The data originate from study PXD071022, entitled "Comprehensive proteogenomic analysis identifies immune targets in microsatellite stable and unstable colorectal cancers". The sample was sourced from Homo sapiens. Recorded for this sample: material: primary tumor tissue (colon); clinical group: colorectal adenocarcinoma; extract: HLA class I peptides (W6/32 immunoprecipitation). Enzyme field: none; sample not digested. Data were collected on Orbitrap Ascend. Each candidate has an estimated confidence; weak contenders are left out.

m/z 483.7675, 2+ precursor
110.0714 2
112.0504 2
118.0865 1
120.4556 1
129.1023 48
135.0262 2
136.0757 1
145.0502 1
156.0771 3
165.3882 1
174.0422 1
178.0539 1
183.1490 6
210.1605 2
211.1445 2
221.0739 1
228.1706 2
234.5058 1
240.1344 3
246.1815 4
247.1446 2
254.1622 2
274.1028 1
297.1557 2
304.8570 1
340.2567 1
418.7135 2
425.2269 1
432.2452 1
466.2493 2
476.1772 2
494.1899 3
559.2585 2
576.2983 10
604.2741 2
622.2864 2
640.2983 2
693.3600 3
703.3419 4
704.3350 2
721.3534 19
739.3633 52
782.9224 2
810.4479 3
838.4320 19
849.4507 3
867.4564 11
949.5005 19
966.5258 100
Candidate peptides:
#1 KVYGSGEKV, near certain, 99%
PTMs: none
Elemental formula: C43H71N11O14
Theoretical neutral mass: 965.5182 Da
Precursor mass error: +2.3 ppm
Intensity explained: 63%
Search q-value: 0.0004
Protein match: Thioredoxin-interacting protein (TXNIP, Q9H3M7)
Protein positions: 19-27
Stretches of unproven order: G4-S5, G6-E7
Marked peaks: 118.0865 is y1, 136.0757 is imm(Y), 210.1605 is b2-H2O, 211.1445 is b2-NH3, 228.1706 is b2, 246.1815 is y2, 274.1028 is int SGE, 425.2269 is b8^2+, 432.2452 is y4, 576.2983 is y6, 693.3600 is a7, 703.3419 is b7-H2O, 721.3534 is b7, 739.3633 is y7, 838.4320 is y8, 849.4507 is b8, 966.5258 is prec